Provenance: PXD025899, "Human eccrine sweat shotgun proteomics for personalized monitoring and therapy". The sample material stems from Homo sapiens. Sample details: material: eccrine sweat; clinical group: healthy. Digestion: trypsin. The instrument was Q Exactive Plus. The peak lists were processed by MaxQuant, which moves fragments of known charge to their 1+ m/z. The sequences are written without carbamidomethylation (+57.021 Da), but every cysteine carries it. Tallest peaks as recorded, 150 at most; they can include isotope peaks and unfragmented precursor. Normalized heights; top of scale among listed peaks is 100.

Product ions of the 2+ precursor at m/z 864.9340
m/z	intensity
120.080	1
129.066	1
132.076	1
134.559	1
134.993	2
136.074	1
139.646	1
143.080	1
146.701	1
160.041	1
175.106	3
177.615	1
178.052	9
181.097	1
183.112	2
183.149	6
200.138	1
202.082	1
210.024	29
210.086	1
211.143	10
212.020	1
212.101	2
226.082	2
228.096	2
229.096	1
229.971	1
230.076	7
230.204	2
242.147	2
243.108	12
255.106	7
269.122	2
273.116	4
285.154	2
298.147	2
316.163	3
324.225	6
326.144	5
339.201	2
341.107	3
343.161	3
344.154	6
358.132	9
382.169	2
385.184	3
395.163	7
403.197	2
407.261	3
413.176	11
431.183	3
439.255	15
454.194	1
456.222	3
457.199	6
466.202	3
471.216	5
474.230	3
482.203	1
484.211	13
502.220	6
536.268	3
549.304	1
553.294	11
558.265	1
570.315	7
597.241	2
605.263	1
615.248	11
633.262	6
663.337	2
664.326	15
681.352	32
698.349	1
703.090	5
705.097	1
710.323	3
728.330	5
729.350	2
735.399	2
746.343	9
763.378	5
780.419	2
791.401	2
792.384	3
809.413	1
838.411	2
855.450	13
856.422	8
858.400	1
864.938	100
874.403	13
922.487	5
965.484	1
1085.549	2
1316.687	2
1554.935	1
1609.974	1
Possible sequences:
* AGGSASAMLQPLLDNQVG (99%)
Modified residues: none
Chemical formula: C72H121N21O26S
Mass error: +1.3 ppm
Backbone bonds with an ion: 9 of 17
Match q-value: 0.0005
Protein: Proteasome subunit beta type-1 (PSMB1, P20618)
Position in protein: 165-182
Organism: Homo sapiens
Neutral mass: 1727.853 Da
Order not fixed by the main ion series: A1-G2, G3-S4, P11-Q16, V17-G18
Fragment ions:
b(2) 129.066
y(2) 175.106
internal GGS 202.082
b(4)-H2O 255.106
b(4) 273.116
y(3)-H2O 285.154
internal AML 316.163
internal PLL 324.225
b(5)-H2O 326.144
internal LQP 339.201
internal LDN 343.161
b(5) 344.154
internal DNQ 358.132
internal SAML 403.197
b(6)-H2O 413.176
b(6) 431.183
internal PLLD 439.255
internal DNQV 457.199
internal LDNQ 471.216
a(7) 474.230
b(7)-H2O 484.211
b(7) 502.220
internal PLLDN 553.294
a(8) 605.263
b(8)-H2O 615.248
b(8) 633.262
internal PLLDNQ 681.352
b(9)-H2O 728.330
b(9) 746.343
y(8)-NH3 838.411
y(8) 855.450
parent-NH3++ 856.422
b(10) 874.403
y(9)-H2O 965.484